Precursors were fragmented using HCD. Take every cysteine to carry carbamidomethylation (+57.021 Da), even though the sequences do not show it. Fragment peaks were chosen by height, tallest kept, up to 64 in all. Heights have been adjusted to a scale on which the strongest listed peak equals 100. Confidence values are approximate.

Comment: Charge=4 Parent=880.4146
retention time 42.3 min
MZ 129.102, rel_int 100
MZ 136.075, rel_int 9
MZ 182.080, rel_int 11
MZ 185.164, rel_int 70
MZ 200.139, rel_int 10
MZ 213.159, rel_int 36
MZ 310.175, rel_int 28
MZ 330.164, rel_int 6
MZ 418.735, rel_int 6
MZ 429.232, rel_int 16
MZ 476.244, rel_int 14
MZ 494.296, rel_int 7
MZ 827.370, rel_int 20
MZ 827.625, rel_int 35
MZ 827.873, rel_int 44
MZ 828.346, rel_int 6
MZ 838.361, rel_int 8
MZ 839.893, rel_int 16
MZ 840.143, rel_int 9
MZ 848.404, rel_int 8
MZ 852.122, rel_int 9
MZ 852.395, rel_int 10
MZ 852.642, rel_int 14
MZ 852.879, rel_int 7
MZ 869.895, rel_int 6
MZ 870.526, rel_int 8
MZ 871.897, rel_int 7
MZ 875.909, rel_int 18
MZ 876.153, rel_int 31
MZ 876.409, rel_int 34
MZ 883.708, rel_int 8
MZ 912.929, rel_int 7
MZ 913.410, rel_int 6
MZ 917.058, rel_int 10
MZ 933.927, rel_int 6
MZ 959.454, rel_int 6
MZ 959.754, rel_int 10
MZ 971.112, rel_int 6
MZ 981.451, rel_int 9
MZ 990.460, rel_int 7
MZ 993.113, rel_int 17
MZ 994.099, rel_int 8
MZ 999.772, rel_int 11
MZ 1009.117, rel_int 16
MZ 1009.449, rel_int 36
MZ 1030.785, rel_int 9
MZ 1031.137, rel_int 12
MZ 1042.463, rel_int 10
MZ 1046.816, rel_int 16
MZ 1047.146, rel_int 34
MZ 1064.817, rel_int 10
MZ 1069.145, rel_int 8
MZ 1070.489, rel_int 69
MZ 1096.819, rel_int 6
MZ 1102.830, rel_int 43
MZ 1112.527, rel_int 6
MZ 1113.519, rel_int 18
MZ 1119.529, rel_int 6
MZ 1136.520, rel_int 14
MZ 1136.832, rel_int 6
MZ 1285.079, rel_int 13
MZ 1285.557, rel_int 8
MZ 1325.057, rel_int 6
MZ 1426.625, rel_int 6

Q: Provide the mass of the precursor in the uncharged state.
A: 3517.629 Da, found by subtracting 1.00728 from the m/z and multiplying the difference by 4.

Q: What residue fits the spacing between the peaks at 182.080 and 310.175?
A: The separation is 128.095, consistent with lysine (K) at residue mass 128.095.

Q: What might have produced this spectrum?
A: LVTDLTKVHTECCHGDLLECADDRADLAKY
Chance of being right: 99%

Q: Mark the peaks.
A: y1 = 182.080; y2 = 310.175; y4 = 494.296; y7^2 = 418.735; y8^2 = 476.244; y12 = 1426.625; y16^2 = 912.929; y17^2 = 981.451; y22^2 = 1325.057; y22^3 = 883.708; y25^3 = 993.113; y27^3 = 1069.145; y28^3 = 1102.830; y28^4 = 827.370; b2 = 213.159; b4 = 429.232; b8 = 870.526; b15^2 = 876.409; b16^2 = 933.927; b17^2 = 990.460; b26^3 = 1009.117; b27^3 = 1046.816; b28^3 = 1070.489; y10-H2O = 1119.529; a2 = 185.164; precursor-H2O^4 = 875.909; precursor-NH3^4 = 876.153; int(AK) = 200.139; int(TDL) = 330.164; imm(Y) = 136.075; y28^4+i = 827.625; y28^4+2i = 827.873; b26^3+i = 1009.449; b27^3+i = 1047.146